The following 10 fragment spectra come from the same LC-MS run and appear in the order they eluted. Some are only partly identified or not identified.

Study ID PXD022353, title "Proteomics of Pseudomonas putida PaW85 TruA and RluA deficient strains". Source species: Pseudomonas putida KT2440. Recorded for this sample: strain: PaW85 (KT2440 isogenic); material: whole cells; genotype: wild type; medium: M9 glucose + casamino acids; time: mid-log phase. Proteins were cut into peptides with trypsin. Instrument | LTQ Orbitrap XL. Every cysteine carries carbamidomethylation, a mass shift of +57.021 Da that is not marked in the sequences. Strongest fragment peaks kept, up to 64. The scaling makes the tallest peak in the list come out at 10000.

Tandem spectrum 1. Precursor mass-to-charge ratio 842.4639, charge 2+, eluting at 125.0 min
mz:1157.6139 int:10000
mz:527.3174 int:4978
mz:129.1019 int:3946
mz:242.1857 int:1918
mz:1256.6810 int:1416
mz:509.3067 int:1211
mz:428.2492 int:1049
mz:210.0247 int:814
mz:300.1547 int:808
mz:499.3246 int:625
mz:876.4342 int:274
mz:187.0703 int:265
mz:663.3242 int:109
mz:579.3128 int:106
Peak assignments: 663.3242 y6 | 876.4342 y8 +NV | 1157.6139 y11 +PAI | 579.3128 y11^2 | 1256.6810 y12 +V | 187.0703 b2 +GE | 300.1547 b3 +L | 428.2492 b4 +K | 527.3174 b5 +V | 129.1019 y1-18 | 509.3067 b5-18 | 499.3246 a5 | 242.1857 int LK
ID: GELKVPAINVNDSVTK
Conf.: highly likely
Close rivals: none found
Formula: C73H126N20O25
Calculated mass: 1682.9203 Da
Precursor mass error: -4.2 ppm
Share of listed intensity explained: 97%
Bonds covered: 6 of 15
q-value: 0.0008

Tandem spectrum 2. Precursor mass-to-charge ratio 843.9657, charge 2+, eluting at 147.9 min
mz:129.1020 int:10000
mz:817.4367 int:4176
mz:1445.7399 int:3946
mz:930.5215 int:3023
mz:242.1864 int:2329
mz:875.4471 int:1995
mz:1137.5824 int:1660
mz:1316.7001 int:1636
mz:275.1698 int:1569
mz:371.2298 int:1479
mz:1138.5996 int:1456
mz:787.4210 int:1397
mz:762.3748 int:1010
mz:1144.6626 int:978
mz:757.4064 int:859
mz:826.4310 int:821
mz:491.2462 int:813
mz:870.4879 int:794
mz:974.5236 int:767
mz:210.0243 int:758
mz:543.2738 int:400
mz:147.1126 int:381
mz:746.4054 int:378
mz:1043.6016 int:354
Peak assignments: 147.1126 y1 +K | 275.1698 y3 +GA | 491.2462 y5 +TD | 746.4054 y8 +AAI | 817.4367 y9 +A | 930.5215 y10 +I | 1043.6016 y11 +L | 1144.6626 y12 +T | 1316.7001 y14 +GD | 1445.7399 y15 +E | 787.4210 y16^2 +K | 242.1864 b2 +LK | 371.2298 b3 +E | 543.2738 b5 +GD | 757.4064 b7 +TL | 870.4879 b8 +I | 129.1020 y1-18
ID: LKEGDTLIAAAITDGAK
Conf.: almost certain
Close rivals: none found
Formula: C73H127N19O26
Calculated mass: 1685.9200 Da
Precursor mass error: -1.8 ppm
Share of listed intensity explained: 80%
Bonds covered: 11 of 16
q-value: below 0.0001

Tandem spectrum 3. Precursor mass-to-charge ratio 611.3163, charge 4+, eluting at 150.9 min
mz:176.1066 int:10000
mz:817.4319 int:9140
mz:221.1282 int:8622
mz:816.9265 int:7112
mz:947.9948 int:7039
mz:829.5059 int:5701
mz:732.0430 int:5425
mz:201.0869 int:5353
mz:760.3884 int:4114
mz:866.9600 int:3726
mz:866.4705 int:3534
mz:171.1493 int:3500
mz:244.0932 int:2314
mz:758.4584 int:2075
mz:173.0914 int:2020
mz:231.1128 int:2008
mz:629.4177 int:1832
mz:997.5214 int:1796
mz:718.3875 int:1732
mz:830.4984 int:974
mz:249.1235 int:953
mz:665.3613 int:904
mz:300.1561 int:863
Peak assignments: 221.1282 y3^2 +FFK | 760.3884 y13^2 | 816.9265 y14^2 +L | 866.4705 y15^2 +V | 947.9948 y16^2 +Y | 997.5214 y17^2 +V | 665.3613 y17^3 | 732.0430 y19^3 +AE | 249.1235 b2 +FT | 231.1128 b2-18 | 173.0914 int TA | 201.0869 int AE | 244.0932 int EGG | 300.1561 int AEV | 817.4319 y14^2 isotope
ID: FTAEVYVLSKEEGGRHTPFFK
Conf.: highly likely
Close rivals: none found
Formula: C114H168N28O32
Calculated mass: 2441.2379 Da
Precursor mass error: -0.8 ppm
Share of listed intensity explained: 67%
Bonds covered: 7 of 20
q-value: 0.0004

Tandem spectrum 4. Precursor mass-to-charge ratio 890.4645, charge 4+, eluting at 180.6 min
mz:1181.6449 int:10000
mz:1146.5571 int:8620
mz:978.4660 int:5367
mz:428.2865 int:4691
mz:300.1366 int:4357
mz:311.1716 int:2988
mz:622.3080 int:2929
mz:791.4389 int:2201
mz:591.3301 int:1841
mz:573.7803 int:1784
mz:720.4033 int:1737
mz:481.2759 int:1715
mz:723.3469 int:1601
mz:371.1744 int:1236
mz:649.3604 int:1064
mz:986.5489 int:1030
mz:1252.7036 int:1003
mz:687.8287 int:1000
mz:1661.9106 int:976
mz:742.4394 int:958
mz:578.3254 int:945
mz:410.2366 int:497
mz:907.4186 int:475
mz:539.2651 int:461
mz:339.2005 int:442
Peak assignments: 428.2865 y4 | 742.4394 y8 | 1181.6449 y13 | 591.3301 y13^2 | 1252.7036 y14 +A | 1661.9106 y19 | 986.5489 y23^2 | 907.4186 b8 | 978.4660 b9 +A | 1146.5571 b11 +PA | 300.1366 int APM | 311.1716 int AAAP | 339.2005 int AAPV | 371.1744 int APMA | 410.2366 int PVAAA | 481.2759 int PVAAAA | 539.2651 int PAPMAA
ID: TPAAQQFYAPAPMAAAPAAAPVAAAAPAAEATAAAPALK
Conf.: about even
Close rivals: none found

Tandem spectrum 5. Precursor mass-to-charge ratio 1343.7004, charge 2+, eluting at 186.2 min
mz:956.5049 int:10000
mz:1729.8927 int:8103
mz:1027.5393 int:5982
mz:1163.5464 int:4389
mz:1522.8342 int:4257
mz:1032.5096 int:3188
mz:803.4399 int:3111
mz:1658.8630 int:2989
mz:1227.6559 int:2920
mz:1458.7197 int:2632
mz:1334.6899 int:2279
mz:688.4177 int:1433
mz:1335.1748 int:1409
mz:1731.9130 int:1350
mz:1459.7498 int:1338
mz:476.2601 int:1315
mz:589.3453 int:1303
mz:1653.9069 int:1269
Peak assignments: 956.5049 y8 | 1027.5393 y9 +A | 1227.6559 y11 +TV | 1522.8342 y14 +PVV | 476.2601 b5 | 589.3453 b6 +L | 688.4177 b7 +V | 803.4399 b8 +D | 1032.5096 b10 +ND | 1163.5464 b11 +M | 1658.8630 b16 | 1729.8927 b17 +A | 1334.6899 precursor-17^2
ID: HGPLALVDNDMPVVTVAPNNELLEK at M+1
Conf.: highly likely
Close rivals: none found
Formula: C118H193N31O38S
Calculated mass: 2684.3844 Da
Share of listed intensity explained: 87%
Bonds covered: 9 of 24

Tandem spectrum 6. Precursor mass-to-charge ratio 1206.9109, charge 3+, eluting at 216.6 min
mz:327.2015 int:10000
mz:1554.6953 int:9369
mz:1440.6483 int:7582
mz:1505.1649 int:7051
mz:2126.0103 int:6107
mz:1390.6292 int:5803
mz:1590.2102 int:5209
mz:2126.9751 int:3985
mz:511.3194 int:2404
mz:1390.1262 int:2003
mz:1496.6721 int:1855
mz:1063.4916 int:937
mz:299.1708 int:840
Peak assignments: 2126.0103 y19 | 1063.4916 y19^2 | 1390.1262 y25^2 | 1440.6483 y26^2 +T | 1505.1649 y27^2 +E | 1554.6953 y28^2 +V | 1590.2102 y29^2 +A | 327.2015 b3 +LVN | 511.3194 b5 +LA | 1496.6721 y27-17^2 | 299.1708 int NLA | 1390.6292 y25^2 isotope
ID: LVNLAVETGCDALHPGYGFLSENAELAEICAER
Conf.: about even
Close rivals: none found

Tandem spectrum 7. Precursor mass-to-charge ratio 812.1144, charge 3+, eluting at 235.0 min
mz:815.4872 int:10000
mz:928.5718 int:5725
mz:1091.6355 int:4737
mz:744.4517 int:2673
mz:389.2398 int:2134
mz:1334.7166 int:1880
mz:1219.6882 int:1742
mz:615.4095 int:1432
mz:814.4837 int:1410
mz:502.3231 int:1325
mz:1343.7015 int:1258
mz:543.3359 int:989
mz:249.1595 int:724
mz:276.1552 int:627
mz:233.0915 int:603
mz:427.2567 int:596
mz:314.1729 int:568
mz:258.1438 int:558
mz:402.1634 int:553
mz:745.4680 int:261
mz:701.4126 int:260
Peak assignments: 276.1552 y2 +EK | 389.2398 y3 +L | 502.3231 y4 +L | 615.4095 y5 +L | 744.4517 y6 +E | 815.4872 y7 +A | 928.5718 y8 +L | 1091.6355 y9 +Y | 1219.6882 y11 +GA | 1334.7166 y12 +D | 543.3359 b5 | 814.4837 b8 +TGI | 1343.7015 b14 | 258.1438 y2-18 | 314.1729 int LAE | 402.1634 int TGQD | 427.2567 int LAEL
ID: MKAIVTGITGQDGAYLAELLLEK
Conf.: almost certain
Close rivals: none found
Formula: C109H184N26O34S
Calculated mass: 2433.3189 Da
Precursor mass error: +1.0 ppm
Share of listed intensity explained: 95%
Bonds covered: 12 of 22
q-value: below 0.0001

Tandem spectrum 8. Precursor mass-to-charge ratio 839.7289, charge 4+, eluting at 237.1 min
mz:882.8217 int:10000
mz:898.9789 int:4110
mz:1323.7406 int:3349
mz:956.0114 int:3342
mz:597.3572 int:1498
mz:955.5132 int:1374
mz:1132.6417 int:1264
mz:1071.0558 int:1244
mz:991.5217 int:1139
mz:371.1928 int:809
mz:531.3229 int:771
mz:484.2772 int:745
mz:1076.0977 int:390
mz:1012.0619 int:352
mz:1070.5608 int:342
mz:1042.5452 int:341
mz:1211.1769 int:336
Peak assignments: 531.3229 y4 | 898.9789 y18^2 | 955.5132 y19^2 +L | 1012.0619 y20^2 +L | 1076.0977 y21^2 +Q | 1132.6417 y22^2 +L | 1323.7406 y26^2 | 882.8217 y26^3 | 597.3572 b6 | 371.1928 int LEAG
ID: LLLEAGIPEGVLQLLPGRGETVGAGLVGDERVK
Conf.: highly likely
Close rivals: none found
Formula: C149H255N41O46
Calculated mass: 3354.8875 Da
Precursor mass error: -0.3 ppm
Share of listed intensity explained: 76%
Bonds covered: 8 of 32
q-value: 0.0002

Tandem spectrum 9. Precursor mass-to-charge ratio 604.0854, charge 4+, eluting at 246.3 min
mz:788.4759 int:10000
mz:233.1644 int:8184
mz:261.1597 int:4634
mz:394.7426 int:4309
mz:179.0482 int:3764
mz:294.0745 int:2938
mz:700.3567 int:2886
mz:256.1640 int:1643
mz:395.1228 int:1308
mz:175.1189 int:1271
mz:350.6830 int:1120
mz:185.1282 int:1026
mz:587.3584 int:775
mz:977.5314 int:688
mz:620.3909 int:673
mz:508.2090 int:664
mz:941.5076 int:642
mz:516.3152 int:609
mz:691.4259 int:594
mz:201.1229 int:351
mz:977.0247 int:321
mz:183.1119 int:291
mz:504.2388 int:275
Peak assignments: 175.1189 y1 +R | 620.3909 y5 | 691.4259 y6 +A | 788.4759 y7 +P | 394.7426 y7^2 | 941.5076 y16^2 | 977.0247 y17^2 +A | 261.1597 b2 +FL | 233.1644 a2 | 183.1119 int VT-18 | 201.1229 int VT | 977.5314 y17^2 isotope
ID: FLVTAADVIHSWWVPAFAVKR
Conf.: highly likely
Close rivals: none found
Formula: C118H173N29O26
Calculated mass: 2412.3107 Da
Precursor mass error: +0.8 ppm
Share of listed intensity explained: 65%
Bonds covered: 7 of 20
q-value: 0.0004

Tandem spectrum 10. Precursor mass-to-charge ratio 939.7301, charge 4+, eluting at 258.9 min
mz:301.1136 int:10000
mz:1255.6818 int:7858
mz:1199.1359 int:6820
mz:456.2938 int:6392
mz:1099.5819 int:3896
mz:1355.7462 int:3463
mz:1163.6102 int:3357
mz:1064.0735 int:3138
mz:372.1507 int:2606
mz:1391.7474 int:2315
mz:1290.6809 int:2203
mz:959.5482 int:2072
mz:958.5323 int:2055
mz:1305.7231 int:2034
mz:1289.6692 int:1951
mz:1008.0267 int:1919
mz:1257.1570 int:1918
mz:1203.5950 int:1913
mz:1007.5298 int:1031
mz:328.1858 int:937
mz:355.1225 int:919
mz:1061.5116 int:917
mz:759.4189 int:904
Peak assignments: 759.4189 y6 | 1061.5116 y9 +GMN | 1203.5950 y11 +AA | 1007.5298 y19^2 | 1064.0735 y20^2 +I | 1099.5819 y21^2 +A | 1163.6102 y22^2 +Q | 1199.1359 y23^2 +A | 1255.6818 y24^2 +L | 1355.7462 y26^2 +TV | 301.1136 b3 +AND | 372.1507 b4 +A | 355.1225 b4-17 | 1008.0267 y19^2 isotope
ID: ANDAAGDGTTTATVLAQAIVNEGLKAVAAGMNPMDLKR
Conf.: highly likely
Close rivals: none found
Formula: C157H267N47O55S2
Calculated mass: 3754.8982 Da
Precursor mass error: -1.8 ppm
Share of listed intensity explained: 69%
Bonds covered: 12 of 37
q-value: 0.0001